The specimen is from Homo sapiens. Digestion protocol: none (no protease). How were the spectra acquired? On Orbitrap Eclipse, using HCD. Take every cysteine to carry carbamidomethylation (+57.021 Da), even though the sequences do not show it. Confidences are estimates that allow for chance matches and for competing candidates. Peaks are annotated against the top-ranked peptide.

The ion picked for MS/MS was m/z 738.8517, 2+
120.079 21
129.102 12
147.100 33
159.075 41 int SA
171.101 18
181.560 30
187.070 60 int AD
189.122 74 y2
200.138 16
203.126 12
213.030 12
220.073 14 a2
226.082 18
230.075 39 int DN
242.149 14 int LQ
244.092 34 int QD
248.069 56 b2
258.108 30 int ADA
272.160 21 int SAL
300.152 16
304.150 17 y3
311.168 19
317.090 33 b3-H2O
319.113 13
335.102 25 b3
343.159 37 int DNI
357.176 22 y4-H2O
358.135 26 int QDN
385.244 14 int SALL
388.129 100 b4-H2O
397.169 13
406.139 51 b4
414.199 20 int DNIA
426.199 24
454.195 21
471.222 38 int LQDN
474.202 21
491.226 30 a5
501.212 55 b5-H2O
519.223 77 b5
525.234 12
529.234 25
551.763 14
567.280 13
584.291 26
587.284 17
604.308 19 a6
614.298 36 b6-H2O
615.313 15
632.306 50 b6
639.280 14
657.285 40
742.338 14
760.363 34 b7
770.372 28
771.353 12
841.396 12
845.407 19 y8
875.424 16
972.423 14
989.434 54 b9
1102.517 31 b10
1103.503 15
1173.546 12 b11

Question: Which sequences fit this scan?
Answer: SCSALLQDNIADAV (confident, 99%)

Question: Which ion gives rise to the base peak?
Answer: Peak m/z 388.129 -> b4-H2O: the first 4 residues (SCSA), charge 1+ after loss of water.

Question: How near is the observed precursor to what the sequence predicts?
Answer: The mass error is -2.5 ppm, as the calculated m/z is 738.8536.